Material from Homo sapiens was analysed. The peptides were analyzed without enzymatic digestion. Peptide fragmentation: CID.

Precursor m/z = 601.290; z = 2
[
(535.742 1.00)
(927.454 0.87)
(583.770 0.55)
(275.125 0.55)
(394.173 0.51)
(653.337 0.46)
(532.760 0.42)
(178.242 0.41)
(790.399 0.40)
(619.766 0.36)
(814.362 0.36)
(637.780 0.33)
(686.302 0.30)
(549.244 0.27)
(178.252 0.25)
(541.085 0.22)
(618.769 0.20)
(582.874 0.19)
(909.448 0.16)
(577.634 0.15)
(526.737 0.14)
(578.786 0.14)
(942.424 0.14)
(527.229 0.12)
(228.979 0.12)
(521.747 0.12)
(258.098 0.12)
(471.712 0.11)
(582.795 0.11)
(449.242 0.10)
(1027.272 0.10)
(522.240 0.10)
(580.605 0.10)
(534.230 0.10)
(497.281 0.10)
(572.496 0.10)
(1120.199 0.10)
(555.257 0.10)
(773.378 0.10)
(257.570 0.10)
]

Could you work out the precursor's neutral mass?
Multiplying (m/z − 1.00728) by 2 gives a neutral mass of 1200.565 Da.

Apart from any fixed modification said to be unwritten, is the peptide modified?
No, there is none to report.

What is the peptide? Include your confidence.
HHHHHQQQL (confidence 0.99)

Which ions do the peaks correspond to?
b2: 275.125
b3-H2O: 394.173
b7²⁺: 471.712
internal HQQQ: 522.240
b8-H2O²⁺: 526.737
b8-NH3²⁺: 527.229
y8²⁺: 532.760
b8²⁺: 535.742
b4: 549.244
y5: 653.337
b5: 686.302
y6: 790.399
b6: 814.362
y7: 927.454
b7: 942.424

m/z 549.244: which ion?
The ion at m/z 549.244 is b4, corresponding to the first 4 residues (HHHH), charge 1+.

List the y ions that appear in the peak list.
y5, y6, y7 and y8.